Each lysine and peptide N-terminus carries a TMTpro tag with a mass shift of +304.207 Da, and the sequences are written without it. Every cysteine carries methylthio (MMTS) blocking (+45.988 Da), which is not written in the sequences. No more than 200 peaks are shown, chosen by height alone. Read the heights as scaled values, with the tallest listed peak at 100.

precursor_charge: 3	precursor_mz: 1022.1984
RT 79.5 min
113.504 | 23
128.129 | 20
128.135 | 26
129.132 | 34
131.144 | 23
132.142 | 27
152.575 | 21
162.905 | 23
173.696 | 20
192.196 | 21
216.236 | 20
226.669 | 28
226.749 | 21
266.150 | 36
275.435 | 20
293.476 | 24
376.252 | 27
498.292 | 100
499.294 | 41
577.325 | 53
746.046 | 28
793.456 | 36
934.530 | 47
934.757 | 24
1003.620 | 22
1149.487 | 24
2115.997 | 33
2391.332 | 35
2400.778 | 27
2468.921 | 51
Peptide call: ASNPFLPGGGPATGPSVTNPFQPAPPATL
Estimated probability: 0.60
Close rivals: none
Observed mass: 3063.573 Da
Ion assignments: 128.129 = reporter ion, 128.135 = reporter ion, 129.132 = reporter ion, 131.144 = reporter ion, 132.142 = reporter ion, 266.150 = int(PAP), 376.252 = b1+, 498.292 = y5+, 499.294 = y5+ M+1, 577.325 = b3+, 934.530 = b6+

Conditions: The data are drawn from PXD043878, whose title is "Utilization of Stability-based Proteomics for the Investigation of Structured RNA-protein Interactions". Material from Homo sapiens was analysed. Experimental condition: strain: LNCaP; material: nuclear lysate. The peptides result from digestion with trypsin. Acquisition: HCD on Orbitrap Exploris 480.